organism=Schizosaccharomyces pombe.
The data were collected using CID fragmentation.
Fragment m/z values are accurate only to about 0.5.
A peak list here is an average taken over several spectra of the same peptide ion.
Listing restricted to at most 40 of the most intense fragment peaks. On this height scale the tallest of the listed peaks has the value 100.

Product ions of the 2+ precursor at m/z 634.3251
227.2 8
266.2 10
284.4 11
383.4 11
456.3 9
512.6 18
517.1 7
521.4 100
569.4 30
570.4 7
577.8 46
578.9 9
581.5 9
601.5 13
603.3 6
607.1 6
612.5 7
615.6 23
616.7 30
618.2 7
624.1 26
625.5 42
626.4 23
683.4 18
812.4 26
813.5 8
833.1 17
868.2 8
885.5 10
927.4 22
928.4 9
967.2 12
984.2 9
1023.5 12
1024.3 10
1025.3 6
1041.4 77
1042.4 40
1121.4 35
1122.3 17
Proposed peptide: ILNDENWVHK
Confidence in the match: 0.99
Molecular formula: C57H86N16O17 | Bond coverage: 9 of 9 | Protein match: Protein disulfide-isomerase C17H9.14c (SPAC17H9.14c, O13811) | Protein positions: 313-322 | Species: Schizosaccharomyces pombe | Residues whose order the peaks leave open: none
Peak assignments:
227.2 b2+
266.2 y2-H2O+
284.4 y2+
383.4 y3+
456.3 b4+
521.4 y8++
569.4 y4+
570.4 y4+ M+1
577.8 y9++
625.5 precursor-H2O++
683.4 y5+
812.4 y6+
813.5 y6+ M+1
868.2 b7-NH3+
885.5 b7+
927.4 y7+
928.4 y7+ M+1
1023.5 y8-H2O+
1024.3 y8-H2O+ M+1
1041.4 y8+
1042.4 y8+ M+1
1121.4 b9+
1122.3 b9+ M+1